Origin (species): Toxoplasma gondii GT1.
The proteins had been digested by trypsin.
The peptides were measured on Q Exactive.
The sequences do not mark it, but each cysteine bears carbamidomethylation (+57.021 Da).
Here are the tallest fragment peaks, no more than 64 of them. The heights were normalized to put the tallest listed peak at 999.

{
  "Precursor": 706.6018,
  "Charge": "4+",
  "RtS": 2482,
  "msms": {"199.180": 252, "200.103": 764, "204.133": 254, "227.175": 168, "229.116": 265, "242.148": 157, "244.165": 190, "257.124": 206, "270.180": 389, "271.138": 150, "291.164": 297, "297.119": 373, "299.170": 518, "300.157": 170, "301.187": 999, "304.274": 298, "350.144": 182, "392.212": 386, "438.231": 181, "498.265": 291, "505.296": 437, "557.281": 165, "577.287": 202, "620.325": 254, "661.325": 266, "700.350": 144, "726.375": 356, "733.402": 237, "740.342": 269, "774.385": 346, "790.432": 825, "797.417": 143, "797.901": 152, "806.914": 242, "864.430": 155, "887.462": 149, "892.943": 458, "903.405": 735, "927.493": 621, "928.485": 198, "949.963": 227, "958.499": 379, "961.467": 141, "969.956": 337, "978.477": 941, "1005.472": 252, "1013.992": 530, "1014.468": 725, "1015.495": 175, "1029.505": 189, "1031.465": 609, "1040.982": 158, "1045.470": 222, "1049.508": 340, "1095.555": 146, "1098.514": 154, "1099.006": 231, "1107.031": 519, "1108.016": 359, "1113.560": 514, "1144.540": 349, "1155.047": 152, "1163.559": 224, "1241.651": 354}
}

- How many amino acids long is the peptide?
  The peptide is 27 residues long.

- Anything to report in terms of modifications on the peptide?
  No.

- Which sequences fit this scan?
  - AQGQLLDAAGNGDEELKWHGLDLTSGK, probability 0.99

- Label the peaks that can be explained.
  internal LL-28 199.180
b2 200.103
y2 204.133
internal LL 227.175
internal LD 229.116
internal QL 242.148
b3 257.124
y3 291.164
internal GQL 299.170
internal LDA 300.157
y4 392.212
b5 498.265
y5 505.296
y10^2+ 557.281
y6 620.325
b7 726.375
y7 733.402
y8 790.432
b8 797.417
y14-18^2+ 797.901
y14^2+ 806.914
y15^2+ 864.430
y16^2+ 892.943
y9 927.493
y17^2+ 949.963
y18-17^2+ 969.956
y18^2+ 978.477
y19-17^2+ 1005.472
y19^2+ 1013.992
y20-17^2+ 1040.982
y20^2+ 1049.508
y10-18 1095.555
y21-17^2+ 1098.514
y21-17^2+ isotope 1099.006
y21^2+ 1107.031
y10 1113.560
y22-17^2+ 1155.047
y22^2+ 1163.559
y11 1241.651

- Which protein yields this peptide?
  T-complex protein 1 subunit alpha (TGGT1_229990, A0A125YJ01), residues 472 to 498.

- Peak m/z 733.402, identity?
  At m/z 733.402: y7, corresponding to the last 7 residues (LDLTSGK), charge 1+.

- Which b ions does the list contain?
  b2, b3, b5, b7 and b8.